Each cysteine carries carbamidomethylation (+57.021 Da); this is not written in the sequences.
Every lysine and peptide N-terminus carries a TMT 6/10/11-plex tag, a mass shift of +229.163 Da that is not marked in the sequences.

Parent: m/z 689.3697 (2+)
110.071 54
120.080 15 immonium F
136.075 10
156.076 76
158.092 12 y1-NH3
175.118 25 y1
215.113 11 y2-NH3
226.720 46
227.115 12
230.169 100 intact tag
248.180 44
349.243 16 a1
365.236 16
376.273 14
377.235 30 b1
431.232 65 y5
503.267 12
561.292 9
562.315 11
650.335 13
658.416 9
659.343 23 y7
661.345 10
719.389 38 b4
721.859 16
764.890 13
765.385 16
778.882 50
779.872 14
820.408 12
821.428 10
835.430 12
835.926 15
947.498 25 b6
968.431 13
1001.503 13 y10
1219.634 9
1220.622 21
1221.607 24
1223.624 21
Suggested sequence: FINDLDAGAGR
ID confidence: fair
Measured neutral mass: 1376.725 Da

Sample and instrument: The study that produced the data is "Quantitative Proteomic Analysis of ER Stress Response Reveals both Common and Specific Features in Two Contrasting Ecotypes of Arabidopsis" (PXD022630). The sample material stems from Arabidopsis thaliana. Sample conditions: material: whole seedlings. Protease used: trypsin. Peptides were fragmented with HCD and the spectra were recorded on Q Exactive.